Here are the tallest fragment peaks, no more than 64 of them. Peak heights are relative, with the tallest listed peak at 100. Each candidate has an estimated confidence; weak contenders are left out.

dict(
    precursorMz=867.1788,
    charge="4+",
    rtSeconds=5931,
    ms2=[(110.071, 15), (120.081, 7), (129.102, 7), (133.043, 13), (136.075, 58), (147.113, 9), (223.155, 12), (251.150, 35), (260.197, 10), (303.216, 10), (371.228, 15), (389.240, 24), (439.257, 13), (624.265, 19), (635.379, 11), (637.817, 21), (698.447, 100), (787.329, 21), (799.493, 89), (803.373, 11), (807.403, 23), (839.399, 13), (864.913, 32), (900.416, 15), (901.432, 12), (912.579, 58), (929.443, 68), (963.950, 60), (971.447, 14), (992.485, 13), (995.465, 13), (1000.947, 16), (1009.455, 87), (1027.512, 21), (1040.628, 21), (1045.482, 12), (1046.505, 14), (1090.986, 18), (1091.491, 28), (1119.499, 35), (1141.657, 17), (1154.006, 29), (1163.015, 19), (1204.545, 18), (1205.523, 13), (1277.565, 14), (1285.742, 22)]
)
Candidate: HLEEDYLAFRPELDEC(cam)YGSTQLTPLVELK
Estimated confidence: firm
Other possibilities: nothing close
Modifications: carbamidomethylation on C16
Chemical formula: C155H237N37O51S
Precursor mass error: +1.5 ppm
Share of listed intensity explained: 82%
Cleavages seen: 20 of 28
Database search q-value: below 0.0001
From protein: Transmembrane protein (TGME49_205360, S8GDT3)
Location: 502-530
Annotated peaks: y6 at 698.45 | y7 at 799.49 | b16 2+ at 1009.46 | b15 2+ at 929.44 | Imm-Y at 136.08 | y8 at 912.58 | b18 2+ at 1119.50 | b2 at 251.15 | b14 2+ at 864.91 | b19-H2O 2+ at 1154.01 | b17 2+ 13C at 1091.49 | y3 at 389.24 | b13 2+ at 807.40 | y12 at 1285.74 | y9 at 1040.63 | b10 2+ at 637.82 | b6 at 787.33 | b19 2+ at 1163.02 | b5 at 624.27 | b17 2+ at 1090.99 | b20-H2O 2+ at 1204.55 | b16-NH3 2+ at 1000.95 | b7 at 900.42 | y3-H2O at 371.23 | Imm-H at 110.07 | b8 at 971.45 | b21 2+ at 1277.57 | int(PLVE) at 439.26 | Imm-C(cam) at 133.04 | a2 at 223.16 | y2 at 260.20 | y1 at 147.11 | Imm-F at 120.08 | y1-H2O at 129.10

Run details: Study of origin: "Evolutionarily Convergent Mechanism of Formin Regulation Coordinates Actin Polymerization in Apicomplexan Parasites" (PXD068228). Sample origin: Toxoplasma gondii ME49. Recorded for this sample: strain: ME49; extract: in-gel tryptic digest. Digestion of the proteins employed trypsin. MS/MS acquired on Orbitrap Eclipse.